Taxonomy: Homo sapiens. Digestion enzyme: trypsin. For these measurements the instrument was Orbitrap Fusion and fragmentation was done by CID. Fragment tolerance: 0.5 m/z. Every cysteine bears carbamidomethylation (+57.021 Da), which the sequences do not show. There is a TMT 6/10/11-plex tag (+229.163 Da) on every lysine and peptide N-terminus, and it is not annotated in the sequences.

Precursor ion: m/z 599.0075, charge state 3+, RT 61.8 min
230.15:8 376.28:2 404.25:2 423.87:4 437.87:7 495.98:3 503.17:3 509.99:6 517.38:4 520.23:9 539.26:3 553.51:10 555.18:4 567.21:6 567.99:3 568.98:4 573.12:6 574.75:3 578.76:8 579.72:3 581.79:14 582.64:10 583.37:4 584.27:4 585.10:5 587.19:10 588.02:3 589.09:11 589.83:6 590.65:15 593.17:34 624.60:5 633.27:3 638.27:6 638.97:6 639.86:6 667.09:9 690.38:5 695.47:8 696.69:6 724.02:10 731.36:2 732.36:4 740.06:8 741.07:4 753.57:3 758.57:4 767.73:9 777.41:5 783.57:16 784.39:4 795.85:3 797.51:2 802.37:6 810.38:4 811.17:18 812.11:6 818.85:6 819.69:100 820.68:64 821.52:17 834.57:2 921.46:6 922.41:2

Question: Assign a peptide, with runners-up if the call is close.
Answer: SSIKGSSGLGGGSSR
Certainty: 99%

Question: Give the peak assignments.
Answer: 520.23 y6; 633.27 y7; 690.38 y8; 777.41 y9; 921.46 y11; 740.06 y14++; 404.25 b2; 517.38 b3; 553.51 b7++; 581.79 b8++; 667.09 b10++; 724.02 b12++; 767.73 b13++; 811.17 b14++; 376.28 a2; 593.17 p-H2O+++; 922.41 y11 13C